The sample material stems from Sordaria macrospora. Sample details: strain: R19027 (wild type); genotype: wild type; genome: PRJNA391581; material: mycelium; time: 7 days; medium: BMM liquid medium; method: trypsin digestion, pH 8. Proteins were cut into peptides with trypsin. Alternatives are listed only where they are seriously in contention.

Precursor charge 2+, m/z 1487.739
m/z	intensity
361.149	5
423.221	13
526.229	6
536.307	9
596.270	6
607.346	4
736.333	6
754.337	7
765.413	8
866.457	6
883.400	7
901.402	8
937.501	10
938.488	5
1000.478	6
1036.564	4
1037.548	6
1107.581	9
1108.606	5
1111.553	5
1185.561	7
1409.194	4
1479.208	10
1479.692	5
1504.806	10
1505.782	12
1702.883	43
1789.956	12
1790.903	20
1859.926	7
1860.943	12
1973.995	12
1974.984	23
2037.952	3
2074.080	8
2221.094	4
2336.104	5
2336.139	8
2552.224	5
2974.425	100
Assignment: SAYGFLDFVNASPTPYHAVATSAALFEK, probability 0.99
PTMs: none
Chemical formula: C139H200N32O41
Calculated monoisotopic mass: 2973.4549 Da
Matched intensity: 53%
Protein: aspartyl aminopeptidase (SMACR_08078, A0A8S8ZSI8)
Position in protein: 56-83
Residues whose order the peaks leave open: S1-F5, P13-T14, P15-A18, S22-A23, F26-K28
Peak labels:
ion	m/z
b_4-H2O	361.149
y_3	423.221
b_5	526.229
y_4	536.307
y_5	607.346
b_7-H2O	736.333
b_7	754.337
y_7	765.413
y_8	866.457
b_8-H2O	883.400
b_8	901.402
y_9	937.501
b_9	1000.478
y_10	1036.564
y_20^2+	1037.548
b_11	1185.561
precursor-NH3^2+	1479.208
y_14	1504.806
y_16	1702.883
y_18	1860.943
y_19	1974.984
b_19	2037.952
y_20	2074.080
y_21	2221.094
y_22	2336.139
b_25	2552.224